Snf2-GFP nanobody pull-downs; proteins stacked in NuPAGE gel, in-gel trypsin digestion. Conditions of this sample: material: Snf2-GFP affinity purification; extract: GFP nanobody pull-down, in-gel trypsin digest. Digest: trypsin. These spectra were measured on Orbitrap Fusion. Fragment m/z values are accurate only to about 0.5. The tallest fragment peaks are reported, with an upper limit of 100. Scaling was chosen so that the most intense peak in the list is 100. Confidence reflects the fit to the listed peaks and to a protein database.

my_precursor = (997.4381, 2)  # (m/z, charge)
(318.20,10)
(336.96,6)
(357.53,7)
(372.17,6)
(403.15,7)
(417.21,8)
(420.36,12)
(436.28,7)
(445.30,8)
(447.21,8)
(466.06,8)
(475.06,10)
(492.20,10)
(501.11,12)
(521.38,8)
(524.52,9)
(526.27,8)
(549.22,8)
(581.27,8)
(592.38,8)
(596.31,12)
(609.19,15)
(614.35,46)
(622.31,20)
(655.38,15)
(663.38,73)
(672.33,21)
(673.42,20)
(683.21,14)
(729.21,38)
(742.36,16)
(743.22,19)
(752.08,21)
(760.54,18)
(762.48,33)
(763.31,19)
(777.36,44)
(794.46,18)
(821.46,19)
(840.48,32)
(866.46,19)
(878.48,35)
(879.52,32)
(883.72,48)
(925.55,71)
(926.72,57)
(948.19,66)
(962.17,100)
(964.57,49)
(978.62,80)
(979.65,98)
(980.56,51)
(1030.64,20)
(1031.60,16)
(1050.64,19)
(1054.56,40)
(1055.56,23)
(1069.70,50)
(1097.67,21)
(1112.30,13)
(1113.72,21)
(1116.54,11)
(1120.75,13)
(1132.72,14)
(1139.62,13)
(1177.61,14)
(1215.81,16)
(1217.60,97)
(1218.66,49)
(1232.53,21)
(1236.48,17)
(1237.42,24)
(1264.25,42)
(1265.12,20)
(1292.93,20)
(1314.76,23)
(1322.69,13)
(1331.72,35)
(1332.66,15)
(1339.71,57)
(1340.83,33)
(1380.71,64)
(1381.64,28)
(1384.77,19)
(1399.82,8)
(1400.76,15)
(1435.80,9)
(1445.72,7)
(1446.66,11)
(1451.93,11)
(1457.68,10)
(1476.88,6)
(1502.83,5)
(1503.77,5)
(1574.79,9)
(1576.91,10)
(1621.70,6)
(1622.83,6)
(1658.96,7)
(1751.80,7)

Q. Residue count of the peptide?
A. Number of residues: 16.

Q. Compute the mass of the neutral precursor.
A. Using (m/z − 1.00728) × 2, the mass is 1992.862 Da.

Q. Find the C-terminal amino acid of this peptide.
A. K, lysine.

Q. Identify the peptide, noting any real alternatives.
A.
* DQEQLYYEYVNEDGTK: 0.99

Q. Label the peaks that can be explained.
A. y4 at 420.36, y5 at 549.22, y6 at 663.38, y7 at 762.48, y8 at 925.55, y9 at 1054.56, y10 at 1217.60, y11 at 1380.71, y13 at 1621.70, b5 at 614.35, b6 at 777.36, b9 at 1232.53, b10 at 1331.72, b11 at 1445.72, b12 at 1574.79, y4-NH3 at 403.15, y12-NH3 at 1476.88, b5-H2O at 596.31, b6-NH3 at 760.54, y7 iso1 at 763.31, y9 iso1 at 1055.56, y10 iso1 at 1218.66, b10 iso1 at 1332.66, y11 iso1 at 1381.64, y13 iso1 at 1622.83

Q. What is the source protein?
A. SIT4-associating protein SAP185 (SAP185, P40856), residues 859 to 874.

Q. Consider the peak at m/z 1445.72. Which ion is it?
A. The signal at m/z 1445.72 is annotated b11: the first 11 residues (DQEQLYYEYVN), charge 1+.

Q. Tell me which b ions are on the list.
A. b5, b6, b9, b10, b11 and b12.